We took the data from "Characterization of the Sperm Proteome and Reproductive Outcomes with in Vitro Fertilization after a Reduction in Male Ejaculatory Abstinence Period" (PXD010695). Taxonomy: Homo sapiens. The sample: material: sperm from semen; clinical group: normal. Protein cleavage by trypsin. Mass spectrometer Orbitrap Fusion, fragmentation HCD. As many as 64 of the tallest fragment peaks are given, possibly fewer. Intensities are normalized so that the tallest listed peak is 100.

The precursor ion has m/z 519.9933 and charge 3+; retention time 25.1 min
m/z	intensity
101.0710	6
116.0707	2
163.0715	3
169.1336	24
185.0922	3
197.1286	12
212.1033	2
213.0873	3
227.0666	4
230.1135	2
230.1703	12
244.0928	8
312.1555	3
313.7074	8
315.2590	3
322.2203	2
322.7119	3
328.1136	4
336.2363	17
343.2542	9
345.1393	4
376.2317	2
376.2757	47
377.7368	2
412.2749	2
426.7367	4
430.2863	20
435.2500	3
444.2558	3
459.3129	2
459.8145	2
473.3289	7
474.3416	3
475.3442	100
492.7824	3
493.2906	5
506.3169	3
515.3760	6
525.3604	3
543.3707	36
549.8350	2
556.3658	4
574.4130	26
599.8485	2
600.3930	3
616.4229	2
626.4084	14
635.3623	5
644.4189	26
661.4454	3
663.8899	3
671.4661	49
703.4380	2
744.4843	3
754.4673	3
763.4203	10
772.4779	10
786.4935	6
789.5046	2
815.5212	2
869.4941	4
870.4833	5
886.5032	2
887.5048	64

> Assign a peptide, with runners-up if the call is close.
[+229.1629]-LSLTQDPVVK[+229.1629]
Conf.: near certain
Not ruled out: none found

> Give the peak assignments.
immonium Q 101.0710
internal PV-CO 169.1336
internal DP-CO 185.0922
internal PV 197.1286
internal TQ-H2O 212.1033
internal DP 213.0873
internal TQ 230.1135
intact tag 230.1703
internal QD 244.0928
internal DPV 312.1555
a1 315.2590
y4(2+) 336.2363
b1 343.2542
internal TQD 345.1393
y1 376.2757
b2-H2O 412.2749
b2 430.2863
y2 475.3442
a3 515.3760
b3-H2O 525.3604
b3 543.3707
y3 574.4130
y9-NH3(2+) 599.8485
a4 616.4229
b4-H2O 626.4084
b4 644.4189
y4 671.4661
a5 744.4843
b5-H2O 754.4673
b5 772.4779
y5 786.4935
b6-H2O 869.4941
b6-NH3 870.4833
b6 887.5048

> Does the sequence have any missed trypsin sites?
None were missed.

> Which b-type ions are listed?
b1, b2, b3, b4, b5 and b6.